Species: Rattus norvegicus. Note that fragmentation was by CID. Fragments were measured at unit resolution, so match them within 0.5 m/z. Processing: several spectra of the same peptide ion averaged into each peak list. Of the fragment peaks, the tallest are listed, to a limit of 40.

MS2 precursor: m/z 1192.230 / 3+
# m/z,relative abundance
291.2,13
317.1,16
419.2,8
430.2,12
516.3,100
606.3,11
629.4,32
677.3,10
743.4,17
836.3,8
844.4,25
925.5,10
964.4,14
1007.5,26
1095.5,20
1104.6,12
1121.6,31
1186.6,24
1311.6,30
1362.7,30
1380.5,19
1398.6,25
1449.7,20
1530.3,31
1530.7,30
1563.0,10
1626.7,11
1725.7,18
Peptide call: NMALFEEEMDTSPMVSSLLSGLANYTNLPQGSK
Conf.: confident
Also possible: none
Modifications: none | Calculated mass: 3573.6677 Da | Source protein: Solute carrier family 12 member 5 (Slc12a5, Q63633) | Species: Rattus norvegicus | Order taken from the database: N1-A3, F5-E8, D10-T11, P13-M14, S16-L18, G21-A23, G31-K33
Ion assignments:
  291.2 y3
  317.1 b3
  419.2 y4
  430.2 b4
  516.3 y5
  629.4 y6
  743.4 y7
  844.4 y8
  925.5 y18 2+
  964.4 b8
  1007.5 y9
  1095.5 b9
  1104.6 y10-NH3
  1121.6 y10
  1186.6 prec-H2O 3+
  1311.6 b11
  1362.7 y13
  1380.5 b12-H2O
  1398.6 b12
  1449.7 y14
  1530.3 b28 2+
  1563.0 y15
  1626.7 b14
  1725.7 b15